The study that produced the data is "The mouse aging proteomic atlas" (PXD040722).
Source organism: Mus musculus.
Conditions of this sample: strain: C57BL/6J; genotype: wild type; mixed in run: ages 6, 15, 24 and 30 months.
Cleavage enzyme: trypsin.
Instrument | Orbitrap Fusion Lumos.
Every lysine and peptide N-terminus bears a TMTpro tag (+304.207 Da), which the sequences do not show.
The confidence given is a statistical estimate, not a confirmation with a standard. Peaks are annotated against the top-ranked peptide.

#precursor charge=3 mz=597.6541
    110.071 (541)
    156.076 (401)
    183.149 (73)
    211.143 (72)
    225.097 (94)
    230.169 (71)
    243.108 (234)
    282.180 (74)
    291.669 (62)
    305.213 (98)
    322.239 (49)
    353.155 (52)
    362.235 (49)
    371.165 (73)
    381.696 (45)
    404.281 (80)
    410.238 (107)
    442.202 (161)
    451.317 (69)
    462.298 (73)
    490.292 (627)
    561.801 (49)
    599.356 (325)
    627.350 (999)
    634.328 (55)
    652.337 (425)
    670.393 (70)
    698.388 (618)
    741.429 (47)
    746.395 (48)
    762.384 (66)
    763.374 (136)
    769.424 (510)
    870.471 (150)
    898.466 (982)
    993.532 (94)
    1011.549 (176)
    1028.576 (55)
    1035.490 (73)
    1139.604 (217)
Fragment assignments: 156.076 (y1+ +H), 243.108 (y2+ +S), 371.165 (y3+ +Q), 442.202 (y4+ +A), 652.337 (y6+ +PL), 362.235 (b1+ +G), 490.292 (b2+ +Q), 627.350 (b3+ +H), 698.388 (b4+ +A), 769.424 (b5+ +A), 898.466 (b6+ +E), 1011.549 (b7+ +I), 1139.604 (b8+ +Q), 225.097 (y2-H2O+), 353.155 (y3-H2O+), 634.328 (y6-H2O+), 762.384 (y7-H2O+), 763.374 (y7-NH3+), 381.696 (y7-H2O++), 993.532 (b7-H2O+), 462.298 (a2+), 599.356 (a3+), 670.393 (a4+), 741.429 (a5+), 870.471 (a6+), 183.149 (PL-CO internal), 211.143 (PL internal), 282.180 (PLA internal), 410.238 (QPLA internal), 110.071 (H immonium), 305.213 (cleaved tag)
Match: GQHAAEIQPLAQSH
Conf.: 0.99
Lower-ranked matches: none found
Chemical formula: C71[13C]7H124N22[15N]2O24
Error: +0.5 ppm
Share of listed intensity explained: 93%
Bond coverage: 12 of 13
Neutral mass: 1789.940 Da
Termini: one end was not made by the enzyme